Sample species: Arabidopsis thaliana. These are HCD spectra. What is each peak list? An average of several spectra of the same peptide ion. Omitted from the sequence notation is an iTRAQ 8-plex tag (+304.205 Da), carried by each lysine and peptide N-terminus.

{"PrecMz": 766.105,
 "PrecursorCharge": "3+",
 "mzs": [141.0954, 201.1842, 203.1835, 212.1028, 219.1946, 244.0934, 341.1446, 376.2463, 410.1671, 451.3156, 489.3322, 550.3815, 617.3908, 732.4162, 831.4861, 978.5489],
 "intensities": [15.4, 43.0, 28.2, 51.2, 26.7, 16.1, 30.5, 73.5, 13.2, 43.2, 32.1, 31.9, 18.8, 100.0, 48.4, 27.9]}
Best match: AIQDVFPNESELVVK (confidence 0.99)
Mods: only the fixed ones
Chemical formula: C90[13C]14H170N24[15N]2O31
Explained intensity: 79%
Taxon: Arabidopsis thaliana
Stretches of unproven order: P7-V13
Fragment annotation: 212.10 = internal-PN, 244.09 = internal-QD, 341.14 = internal-PNE, 376.25 = b(1), 451.32 = y(1), 489.33 = b(2), 550.38 = y(2), 617.39 = b(3), 732.42 = b(4), 831.49 = b(5), 978.55 = b(6)